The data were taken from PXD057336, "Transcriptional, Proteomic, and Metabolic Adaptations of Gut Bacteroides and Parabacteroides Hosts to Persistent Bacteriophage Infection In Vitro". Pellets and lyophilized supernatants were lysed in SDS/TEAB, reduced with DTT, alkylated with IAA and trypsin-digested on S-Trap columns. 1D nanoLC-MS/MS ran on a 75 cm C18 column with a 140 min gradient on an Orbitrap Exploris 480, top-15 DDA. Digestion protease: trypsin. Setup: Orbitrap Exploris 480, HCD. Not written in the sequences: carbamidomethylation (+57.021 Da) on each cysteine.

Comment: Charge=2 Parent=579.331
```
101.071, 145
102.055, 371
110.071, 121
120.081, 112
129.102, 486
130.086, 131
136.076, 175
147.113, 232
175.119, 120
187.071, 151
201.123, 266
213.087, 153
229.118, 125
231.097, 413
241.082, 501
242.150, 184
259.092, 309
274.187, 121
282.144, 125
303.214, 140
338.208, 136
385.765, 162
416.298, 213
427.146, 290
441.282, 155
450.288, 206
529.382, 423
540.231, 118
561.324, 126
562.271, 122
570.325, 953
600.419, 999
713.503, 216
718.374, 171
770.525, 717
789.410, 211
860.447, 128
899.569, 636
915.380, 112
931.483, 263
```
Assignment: EEEGLALLRK (almost certain)
Monoisotopic mass: 1156.6452 Da
Share of listed intensity explained: 75%
Cleavages seen: 8 of 9
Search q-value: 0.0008
Termini: one end was not made by the enzyme
Fragment assignments: y1+ = 147.113, y2+ = 303.214, y3+ = 416.298, y4+ = 529.382, y5+ = 600.419, y6+ = 713.503, y7+ = 770.525, y7++ = 385.765, y8+ = 899.569, y8++ = 450.288, b2+ = 259.092, y1-H2O+ = 129.102, y1-NH3+ = 130.086, y8-H2O++ = 441.282, b2-H2O+ = 241.082, b4-H2O+ = 427.146, b5-H2O+ = 540.231, a1+ = 102.055, a2+ = 231.097, prec-H2O++ = 570.325, int EG = 187.071, int GLA = 242.150